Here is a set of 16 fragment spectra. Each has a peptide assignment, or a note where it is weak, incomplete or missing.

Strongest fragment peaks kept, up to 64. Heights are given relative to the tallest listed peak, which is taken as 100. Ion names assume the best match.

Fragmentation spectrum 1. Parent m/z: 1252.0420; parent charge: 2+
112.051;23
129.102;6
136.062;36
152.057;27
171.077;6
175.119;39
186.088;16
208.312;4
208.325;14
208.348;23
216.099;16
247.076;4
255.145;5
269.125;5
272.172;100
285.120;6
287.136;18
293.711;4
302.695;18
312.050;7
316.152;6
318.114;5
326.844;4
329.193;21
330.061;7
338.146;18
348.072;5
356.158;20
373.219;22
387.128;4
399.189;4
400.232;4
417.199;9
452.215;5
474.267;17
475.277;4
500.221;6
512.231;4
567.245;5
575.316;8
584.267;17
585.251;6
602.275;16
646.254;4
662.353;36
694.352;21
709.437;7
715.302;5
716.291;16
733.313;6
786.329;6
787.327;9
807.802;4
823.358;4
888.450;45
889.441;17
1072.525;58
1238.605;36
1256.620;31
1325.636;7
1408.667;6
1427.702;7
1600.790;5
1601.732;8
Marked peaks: no ion series assigned
Proposed peptide: no reliable match

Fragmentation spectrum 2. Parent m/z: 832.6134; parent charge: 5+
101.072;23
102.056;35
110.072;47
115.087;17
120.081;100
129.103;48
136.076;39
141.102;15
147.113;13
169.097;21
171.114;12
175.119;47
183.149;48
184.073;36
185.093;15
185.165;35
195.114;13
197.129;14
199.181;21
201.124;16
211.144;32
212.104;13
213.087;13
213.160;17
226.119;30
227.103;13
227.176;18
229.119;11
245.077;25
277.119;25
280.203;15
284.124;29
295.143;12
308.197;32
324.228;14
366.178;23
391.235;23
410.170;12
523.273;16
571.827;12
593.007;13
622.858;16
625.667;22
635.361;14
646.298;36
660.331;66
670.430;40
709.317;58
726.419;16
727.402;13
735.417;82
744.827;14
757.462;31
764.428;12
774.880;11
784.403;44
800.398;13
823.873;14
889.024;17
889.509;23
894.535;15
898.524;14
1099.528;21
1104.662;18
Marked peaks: no ion series assigned
Proposed peptide: unknown

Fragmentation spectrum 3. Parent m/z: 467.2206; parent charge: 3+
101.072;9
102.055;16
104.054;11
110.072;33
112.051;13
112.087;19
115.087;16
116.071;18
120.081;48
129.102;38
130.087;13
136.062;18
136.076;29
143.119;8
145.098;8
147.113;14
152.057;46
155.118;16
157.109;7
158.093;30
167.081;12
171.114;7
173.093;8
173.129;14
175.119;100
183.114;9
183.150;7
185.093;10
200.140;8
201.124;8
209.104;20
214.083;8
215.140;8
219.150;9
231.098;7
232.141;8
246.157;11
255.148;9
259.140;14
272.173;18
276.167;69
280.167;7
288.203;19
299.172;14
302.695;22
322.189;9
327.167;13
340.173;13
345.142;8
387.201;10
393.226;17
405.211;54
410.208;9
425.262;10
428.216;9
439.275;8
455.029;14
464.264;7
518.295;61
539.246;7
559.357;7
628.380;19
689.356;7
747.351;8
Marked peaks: 102.055 E immonium, 112.087 R-NH3 immonium, 157.109 y1-H2O, 158.093 y1-NH3, 175.119 y1, 214.083 b3-H3PO4, 259.140 y2-NH3, 276.167 y2, 327.167 b4-H3PO4, 345.142 int TEN, 387.201 y3-H2O, 405.211 y3, 428.216 b5-H3PO4, 518.295 y4
Proposed peptide: SGS[Phospho]ITENIIETR (confidence 50%) / S[Phospho]GSITENIIETR (confidence 25%) / SGSIT[Phospho]ENIIETR (confidence 20%)
Same sequence; the site is what is uncertain.

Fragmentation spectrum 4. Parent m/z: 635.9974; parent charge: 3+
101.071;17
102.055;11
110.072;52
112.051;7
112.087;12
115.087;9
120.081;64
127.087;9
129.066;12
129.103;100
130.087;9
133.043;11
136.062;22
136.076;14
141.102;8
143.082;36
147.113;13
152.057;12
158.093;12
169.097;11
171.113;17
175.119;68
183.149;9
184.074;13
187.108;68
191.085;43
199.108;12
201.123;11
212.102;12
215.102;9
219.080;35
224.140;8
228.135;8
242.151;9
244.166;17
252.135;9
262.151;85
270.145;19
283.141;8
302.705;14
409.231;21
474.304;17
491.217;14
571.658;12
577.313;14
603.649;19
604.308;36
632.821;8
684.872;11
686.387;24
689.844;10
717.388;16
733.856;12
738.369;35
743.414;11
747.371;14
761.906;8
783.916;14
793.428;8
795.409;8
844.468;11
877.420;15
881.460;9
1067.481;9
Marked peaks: no ion series assigned
Proposed peptide: none found

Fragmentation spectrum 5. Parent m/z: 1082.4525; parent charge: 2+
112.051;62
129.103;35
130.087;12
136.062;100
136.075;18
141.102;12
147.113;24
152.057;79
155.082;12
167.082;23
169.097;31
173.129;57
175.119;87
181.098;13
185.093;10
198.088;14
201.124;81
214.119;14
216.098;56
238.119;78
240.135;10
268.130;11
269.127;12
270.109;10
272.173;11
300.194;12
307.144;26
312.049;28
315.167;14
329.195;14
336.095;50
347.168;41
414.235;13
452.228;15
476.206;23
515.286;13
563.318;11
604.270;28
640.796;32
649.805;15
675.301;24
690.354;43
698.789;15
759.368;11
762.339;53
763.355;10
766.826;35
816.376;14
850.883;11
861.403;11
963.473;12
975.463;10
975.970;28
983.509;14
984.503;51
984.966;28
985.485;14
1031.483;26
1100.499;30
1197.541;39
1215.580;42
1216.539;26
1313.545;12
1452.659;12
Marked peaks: no ion series assigned
Proposed peptide: no peptide assigned

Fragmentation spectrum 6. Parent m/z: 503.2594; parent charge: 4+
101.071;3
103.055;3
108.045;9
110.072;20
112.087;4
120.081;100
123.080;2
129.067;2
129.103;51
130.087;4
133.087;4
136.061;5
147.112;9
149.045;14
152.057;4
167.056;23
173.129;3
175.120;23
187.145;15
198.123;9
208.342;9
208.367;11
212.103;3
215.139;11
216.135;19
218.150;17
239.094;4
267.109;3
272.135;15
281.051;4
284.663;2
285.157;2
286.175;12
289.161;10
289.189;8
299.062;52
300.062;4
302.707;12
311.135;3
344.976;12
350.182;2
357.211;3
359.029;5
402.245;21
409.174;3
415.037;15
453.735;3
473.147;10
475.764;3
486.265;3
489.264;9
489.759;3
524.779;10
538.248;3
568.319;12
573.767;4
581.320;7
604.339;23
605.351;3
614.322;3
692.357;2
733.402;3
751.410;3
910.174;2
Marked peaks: 101.071 Q immonium, 110.072 H immonium, 112.087 R-NH3 immonium, 120.081 F immonium, 175.120 y1, 198.123 b2-H3PO4, 272.135 y2-NH3, 285.157 b3-H3PO4, 289.161 y2, 402.245 y3, 486.265 y4-NH3, 489.264 b9-H3PO4^2+, 489.759 b9-H3PO4^2+ M+1, 524.779 b10-H3PO4^2+, 538.248 b9^2+, 573.767 b10^2+, 581.320 b11-H3PO4^2+, 604.339 y5, 605.351 y5 M+1, 692.357 y12-NH3^2+, 733.402 y6-H2O, 751.410 y6
Proposed peptide: S[Phospho]KSKVHEQAALFTTLNR (confidence 65%) / SKS[Phospho]KVHEQAALFTTLNR (confidence 35%)
Same sequence; the site is what is uncertain.

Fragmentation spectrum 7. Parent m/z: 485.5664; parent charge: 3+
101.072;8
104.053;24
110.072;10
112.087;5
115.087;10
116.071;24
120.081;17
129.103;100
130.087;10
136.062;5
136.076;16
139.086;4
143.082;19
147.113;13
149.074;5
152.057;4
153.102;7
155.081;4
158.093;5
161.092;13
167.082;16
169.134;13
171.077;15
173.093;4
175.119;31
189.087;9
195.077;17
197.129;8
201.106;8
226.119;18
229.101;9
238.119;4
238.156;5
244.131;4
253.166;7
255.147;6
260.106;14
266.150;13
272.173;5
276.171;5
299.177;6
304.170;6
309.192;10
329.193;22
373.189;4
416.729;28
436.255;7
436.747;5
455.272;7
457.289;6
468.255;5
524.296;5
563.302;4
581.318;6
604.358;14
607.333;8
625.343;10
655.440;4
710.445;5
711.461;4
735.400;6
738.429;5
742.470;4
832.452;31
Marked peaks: 104.053 M immonium, 112.087 R-NH3 immonium, 120.081 F immonium, 158.093 y1-NH3, 161.092 a2, 171.077 b2-H2O, 175.119 y1, 189.087 b2, 329.193 y3, 416.729 y7^2+, 457.289 y4, 604.358 y5, 735.400 y6, 832.452 y7
Proposed peptide: STAS[Phospho]PVPMFKPGR (confidence 90%)

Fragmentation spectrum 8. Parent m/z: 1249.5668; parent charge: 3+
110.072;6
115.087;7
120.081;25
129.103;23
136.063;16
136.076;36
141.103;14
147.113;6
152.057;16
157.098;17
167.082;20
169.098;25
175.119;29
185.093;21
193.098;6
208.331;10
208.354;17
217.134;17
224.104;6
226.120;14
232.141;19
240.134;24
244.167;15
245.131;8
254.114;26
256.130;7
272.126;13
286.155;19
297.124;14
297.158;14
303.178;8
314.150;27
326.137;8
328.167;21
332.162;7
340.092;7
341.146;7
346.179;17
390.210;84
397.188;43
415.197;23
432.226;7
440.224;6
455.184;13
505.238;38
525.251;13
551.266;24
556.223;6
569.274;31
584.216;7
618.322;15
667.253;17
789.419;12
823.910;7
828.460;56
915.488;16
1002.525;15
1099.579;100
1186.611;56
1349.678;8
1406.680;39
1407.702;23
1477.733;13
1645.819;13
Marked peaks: no ion series assigned
Proposed peptide: unknown

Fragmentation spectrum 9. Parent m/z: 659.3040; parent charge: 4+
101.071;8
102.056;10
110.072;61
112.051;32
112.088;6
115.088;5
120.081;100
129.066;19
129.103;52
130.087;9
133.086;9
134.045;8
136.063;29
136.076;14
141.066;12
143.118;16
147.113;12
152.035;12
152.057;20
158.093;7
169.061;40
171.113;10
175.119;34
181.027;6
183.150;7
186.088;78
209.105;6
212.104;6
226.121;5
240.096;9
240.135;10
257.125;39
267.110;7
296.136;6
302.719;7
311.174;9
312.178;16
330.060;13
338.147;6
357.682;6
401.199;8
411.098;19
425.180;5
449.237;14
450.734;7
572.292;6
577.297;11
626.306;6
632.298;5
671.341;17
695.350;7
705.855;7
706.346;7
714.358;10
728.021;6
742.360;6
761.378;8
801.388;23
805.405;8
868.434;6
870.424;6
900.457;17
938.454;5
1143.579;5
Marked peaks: 101.071 Q immonium, 102.056 E immonium, 110.072 H immonium, 112.088 R-NH3 immonium, 120.081 F immonium, 143.118 int AV-CO, 158.093 a2, 169.061 b2-NH3, 171.113 int AV, 175.119 y1, 186.088 b2, 209.105 int AH, 240.096 b3-NH3, 257.125 b3, 267.110 int HE, 296.136 int SAH, 312.178 y2, 338.147 int AHE, 357.682 y5^2+, 401.199 y6^2+, 425.180 int SAHE, 449.237 y3, 450.734 y7^2+, 572.292 y10^2+, 577.297 y4, 671.341 y12^2+, 705.855 y13-H3PO4^2+, 706.346 y13-H3PO4^2+ M+1, 714.358 y5, 801.388 y6, 805.405 y15-H3PO4^2+, 900.457 y7, 938.454 y17-H3PO4^2+, 1143.579 y10
Proposed peptide: GQAVFSAHEAQS[Phospho]PTGSVVSHQHHR (confidence 98%)

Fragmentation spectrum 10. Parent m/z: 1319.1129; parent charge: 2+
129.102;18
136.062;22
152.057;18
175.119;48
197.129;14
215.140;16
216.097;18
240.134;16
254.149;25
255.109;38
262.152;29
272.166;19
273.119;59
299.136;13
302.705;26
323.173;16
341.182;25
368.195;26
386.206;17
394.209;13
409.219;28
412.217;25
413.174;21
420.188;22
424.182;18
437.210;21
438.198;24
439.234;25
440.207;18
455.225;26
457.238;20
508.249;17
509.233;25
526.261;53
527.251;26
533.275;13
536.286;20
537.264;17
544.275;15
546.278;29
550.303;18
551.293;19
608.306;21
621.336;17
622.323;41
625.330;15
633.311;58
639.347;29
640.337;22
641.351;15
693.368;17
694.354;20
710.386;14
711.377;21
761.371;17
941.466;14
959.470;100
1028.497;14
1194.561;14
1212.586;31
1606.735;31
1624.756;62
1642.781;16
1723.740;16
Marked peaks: no ion series assigned
Proposed peptide: no peptide assigned

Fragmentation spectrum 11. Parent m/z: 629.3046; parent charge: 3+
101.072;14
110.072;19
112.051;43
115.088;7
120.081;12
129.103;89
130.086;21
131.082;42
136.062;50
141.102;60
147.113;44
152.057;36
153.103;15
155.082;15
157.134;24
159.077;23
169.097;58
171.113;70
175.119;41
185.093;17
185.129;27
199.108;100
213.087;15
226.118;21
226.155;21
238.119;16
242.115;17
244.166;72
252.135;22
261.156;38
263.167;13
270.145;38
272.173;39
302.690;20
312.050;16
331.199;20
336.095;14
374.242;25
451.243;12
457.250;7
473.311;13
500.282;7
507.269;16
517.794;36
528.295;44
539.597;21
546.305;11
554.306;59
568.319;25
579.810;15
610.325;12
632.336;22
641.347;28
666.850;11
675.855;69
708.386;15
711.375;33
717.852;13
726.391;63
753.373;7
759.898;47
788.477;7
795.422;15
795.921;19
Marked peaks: no ion series assigned
Proposed peptide: not identified

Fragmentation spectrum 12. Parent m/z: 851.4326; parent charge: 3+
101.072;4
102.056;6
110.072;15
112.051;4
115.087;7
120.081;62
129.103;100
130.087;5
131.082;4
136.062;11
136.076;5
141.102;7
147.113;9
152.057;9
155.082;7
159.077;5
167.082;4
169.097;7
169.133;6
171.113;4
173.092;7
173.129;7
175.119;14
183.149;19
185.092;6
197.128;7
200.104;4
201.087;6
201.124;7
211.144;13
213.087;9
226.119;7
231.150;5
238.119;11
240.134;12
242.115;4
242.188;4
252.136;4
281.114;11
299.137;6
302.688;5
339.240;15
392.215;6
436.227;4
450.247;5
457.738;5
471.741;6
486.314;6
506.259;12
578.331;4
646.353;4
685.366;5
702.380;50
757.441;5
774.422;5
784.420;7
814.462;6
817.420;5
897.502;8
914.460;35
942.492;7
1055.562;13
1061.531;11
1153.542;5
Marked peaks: 110.072 H immonium, 120.081 F immonium, 129.103 y1-H2O, 130.087 y1-NH3, 131.082 a2, 147.113 y1, 155.082 int GP, 159.077 b2, 169.133 int PV-CO, 183.149 int PI-CO, 185.092 int PD-CO, 197.128 int PV, 200.104 int GAA, 211.144 int PI, 213.087 int PD, 242.115 b3-H3PO4, 242.188 int LK, 252.136 int GPP, 299.137 b4-H3PO4, 339.240 int PLK, 392.215 y4, 436.227 b10-H3PO4^2+, 457.738 y9^2+, 471.741 b11-H3PO4^2+, 486.314 int PLKF, 506.259 y5, 702.380 y7, 914.460 y9, 1055.562 b12-H3PO4, 1061.531 y10, 1153.542 b12
Proposed peptide: SAT[Phospho]GPPIHGAAIPLKFPDPVNTGSK (confidence 70%) / S[Phospho]ATGPPIHGAAIPLKFPDPVNTGSK (confidence 30%)
Same sequence; the site is what is uncertain.

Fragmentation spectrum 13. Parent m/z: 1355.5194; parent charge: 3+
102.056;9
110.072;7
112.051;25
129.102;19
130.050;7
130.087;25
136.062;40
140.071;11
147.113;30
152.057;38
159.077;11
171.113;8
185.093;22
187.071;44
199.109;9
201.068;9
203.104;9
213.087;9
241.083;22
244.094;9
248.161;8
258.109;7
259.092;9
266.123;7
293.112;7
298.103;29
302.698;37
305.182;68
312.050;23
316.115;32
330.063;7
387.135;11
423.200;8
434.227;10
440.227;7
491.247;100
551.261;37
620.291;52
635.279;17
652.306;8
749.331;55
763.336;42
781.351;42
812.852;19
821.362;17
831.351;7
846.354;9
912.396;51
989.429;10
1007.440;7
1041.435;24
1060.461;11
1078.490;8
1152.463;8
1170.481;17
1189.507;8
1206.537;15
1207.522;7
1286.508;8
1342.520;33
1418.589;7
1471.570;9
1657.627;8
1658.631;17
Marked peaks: no ion series assigned
Proposed peptide: unassigned

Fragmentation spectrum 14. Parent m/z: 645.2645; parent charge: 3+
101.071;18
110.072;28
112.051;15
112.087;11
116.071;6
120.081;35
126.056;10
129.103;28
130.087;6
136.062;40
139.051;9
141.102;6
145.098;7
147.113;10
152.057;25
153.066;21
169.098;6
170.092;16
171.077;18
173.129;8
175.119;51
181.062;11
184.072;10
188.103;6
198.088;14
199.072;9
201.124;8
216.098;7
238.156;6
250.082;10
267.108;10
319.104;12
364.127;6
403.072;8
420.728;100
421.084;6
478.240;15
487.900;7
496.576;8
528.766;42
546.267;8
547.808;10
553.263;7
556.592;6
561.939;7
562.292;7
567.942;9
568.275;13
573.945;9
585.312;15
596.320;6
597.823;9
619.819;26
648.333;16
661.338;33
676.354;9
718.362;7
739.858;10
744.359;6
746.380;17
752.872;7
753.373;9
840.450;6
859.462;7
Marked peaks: 101.071 a1, 112.087 R-NH3 immonium, 120.081 F immonium, 175.119 y1, 188.103 a2, 198.088 b2-H2O, 199.072 b2-NH3, 216.098 b2, 420.728 y6^2+, 478.240 y7^2+, 528.766 y8^2+, 585.312 y9^2+, 619.819 y10-H3PO4^2+, 676.354 y5-NH3, 840.450 y6
Proposed peptide: QSS[Phospho]NTS[Phospho]LTDFNTFRR (confidence 65%) / QSSNT[Phospho]S[Phospho]LTDFNTFRR (confidence 20%) / QS[Phospho]SNTS[Phospho]LTDFNTFRR (confidence 5%)
Same sequence; the site is what is uncertain.

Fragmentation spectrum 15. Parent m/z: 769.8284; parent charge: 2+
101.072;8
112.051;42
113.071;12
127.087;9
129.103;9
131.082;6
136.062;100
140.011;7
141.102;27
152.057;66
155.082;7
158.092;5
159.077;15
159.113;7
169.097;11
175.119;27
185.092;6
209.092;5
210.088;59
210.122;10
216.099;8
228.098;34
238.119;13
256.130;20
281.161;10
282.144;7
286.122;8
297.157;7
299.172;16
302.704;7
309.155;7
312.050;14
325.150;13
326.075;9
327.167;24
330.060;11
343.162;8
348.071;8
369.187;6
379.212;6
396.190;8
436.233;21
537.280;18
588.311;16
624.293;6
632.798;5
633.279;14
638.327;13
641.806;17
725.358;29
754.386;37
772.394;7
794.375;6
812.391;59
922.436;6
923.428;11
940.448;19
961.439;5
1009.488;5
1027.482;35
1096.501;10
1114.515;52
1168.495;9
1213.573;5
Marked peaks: 101.072 Q immonium, 131.082 a2, 158.092 y1-NH3, 159.077 b2, 175.119 y1, 216.099 int TGG, 228.098 b3-H3PO4, 326.075 b3, 327.167 b4-H3PO4, 379.212 y3, 436.233 y4, 537.280 y5, 638.327 y6, 641.806 y13-H3PO4^2+, 725.358 y7, 794.375 y8-H2O, 812.391 y8, 922.436 y9-H2O, 923.428 y9-NH3, 940.448 y9, 1027.482 y10, 1096.501 y11-H2O, 1114.515 y11, 1213.573 y12
Proposed peptide: ASS[Phospho]VSSQSSTTGGFR (confidence 95%)

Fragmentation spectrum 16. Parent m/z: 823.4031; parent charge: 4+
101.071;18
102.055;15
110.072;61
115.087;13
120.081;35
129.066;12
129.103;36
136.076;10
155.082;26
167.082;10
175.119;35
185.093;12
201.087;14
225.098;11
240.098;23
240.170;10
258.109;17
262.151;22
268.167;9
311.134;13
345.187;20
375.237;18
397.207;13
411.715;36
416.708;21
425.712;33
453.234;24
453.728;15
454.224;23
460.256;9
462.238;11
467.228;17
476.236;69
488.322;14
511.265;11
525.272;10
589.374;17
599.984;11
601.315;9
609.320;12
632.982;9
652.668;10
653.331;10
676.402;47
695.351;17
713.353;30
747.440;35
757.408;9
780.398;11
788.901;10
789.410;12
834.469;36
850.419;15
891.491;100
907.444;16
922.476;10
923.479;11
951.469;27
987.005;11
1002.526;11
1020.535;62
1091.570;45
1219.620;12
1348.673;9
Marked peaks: no ion series assigned
Proposed peptide: not identified

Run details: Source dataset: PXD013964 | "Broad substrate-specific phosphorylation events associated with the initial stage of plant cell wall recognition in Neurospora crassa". This one is from Neurospora crassa. Spectra from Q Exactive.